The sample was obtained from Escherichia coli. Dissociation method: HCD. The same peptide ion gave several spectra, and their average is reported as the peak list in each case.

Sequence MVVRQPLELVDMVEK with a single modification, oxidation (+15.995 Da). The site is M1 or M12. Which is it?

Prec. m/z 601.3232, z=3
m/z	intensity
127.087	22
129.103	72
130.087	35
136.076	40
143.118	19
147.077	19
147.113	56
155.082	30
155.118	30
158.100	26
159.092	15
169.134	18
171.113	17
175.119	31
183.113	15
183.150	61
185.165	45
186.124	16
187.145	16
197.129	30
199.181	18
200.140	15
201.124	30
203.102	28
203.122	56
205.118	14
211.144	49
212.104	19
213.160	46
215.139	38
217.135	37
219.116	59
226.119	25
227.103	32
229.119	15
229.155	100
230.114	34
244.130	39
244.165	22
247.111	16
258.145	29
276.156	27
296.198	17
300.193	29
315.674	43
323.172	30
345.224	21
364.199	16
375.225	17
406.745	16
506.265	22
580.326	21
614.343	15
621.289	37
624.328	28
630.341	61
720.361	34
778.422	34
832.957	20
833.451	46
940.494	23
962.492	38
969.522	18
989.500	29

The modification is assigned to M1: M(+15.99)VVRQPLELVDMVEK. There is a fit between b5^2 at 315.674, b5 at 630.341 and y7 at 833.451 and M1, and none between b5^2 at 315.674, b5 at 630.341 and y7 at 833.451 and M12.

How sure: almost certain
Fragment assignments:
129.103,y1-H2O
630.341,b5
219.116,a2
147.113,y1
833.451,y7
315.674,b5^2
962.492,y8
621.289,y5
130.087,y1-NH3
720.361,y6
258.145,y2-H2O
276.156,y2
506.265,y4
969.522,b8
375.225,y3
247.111,b2
364.199,b6^2
183.113,b2-CH4SO